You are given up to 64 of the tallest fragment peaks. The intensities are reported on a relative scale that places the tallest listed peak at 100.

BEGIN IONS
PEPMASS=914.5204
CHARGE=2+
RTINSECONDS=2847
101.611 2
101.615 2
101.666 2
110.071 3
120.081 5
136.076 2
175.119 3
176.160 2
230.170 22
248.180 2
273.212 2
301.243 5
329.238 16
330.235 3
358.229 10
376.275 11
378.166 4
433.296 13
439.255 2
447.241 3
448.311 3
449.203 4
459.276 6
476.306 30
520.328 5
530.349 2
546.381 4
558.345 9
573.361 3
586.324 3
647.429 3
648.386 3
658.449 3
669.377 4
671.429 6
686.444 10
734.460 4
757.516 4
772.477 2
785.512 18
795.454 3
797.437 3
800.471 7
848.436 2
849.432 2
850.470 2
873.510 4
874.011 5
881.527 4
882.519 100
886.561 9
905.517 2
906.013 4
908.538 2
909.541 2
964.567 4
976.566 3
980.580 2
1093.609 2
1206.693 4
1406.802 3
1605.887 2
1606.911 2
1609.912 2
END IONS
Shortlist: {"[+229.1629]-QTVLEM[+15.9949]FSTLGK[+229.1629]": "99%"}
Molecular formula: C76[13C]8H140N16[15N]2O24S
Calculated monoisotopic mass: 1827.0218 Da
Error: +2.4 ppm
Intensity explained: 56%
Bond coverage: 11 of 11
Protein: Pyrroline-5-carboxylate reductase (proC, A0A6P1ZEE9)
Residues: 143-154
Organism: Oceanidesulfovibrio marinus
Observed mass: 1827.026 Da
Marked peaks:
- 376.275: y1 +K[+229.1629]
- 433.296: y2 +G
- 546.381: y3 +L
- 647.429: y4 +T
- 734.460: y5 +S
- 881.527: y6 +F
- 358.229: b1 +[+229.1629]-Q
- 459.276: b2 +T
- 558.345: b3 +V
- 671.429: b4 +L
- 800.471: b5 +E
- 964.567: y7-CH4SO
- 1093.609: y8-CH4SO
- 1206.693: y9-CH4SO
- 1406.802: y11-CH4SO
- 330.235: a1
- 530.349: a3
- 772.477: a5
- 882.519: precursor-CH4SO++
- 905.517: precursor-H2O++
- 120.081: immonium F
- 230.170: intact tag
- 906.013: precursor-H2O++ M+1

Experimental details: Sample origin: Oceanidesulfovibrio marinus. Sample details: run type: fraction series; strain: CS1; material: cells. The digest was prepared with trypsin. Setup: Q Exactive Plus, HCD.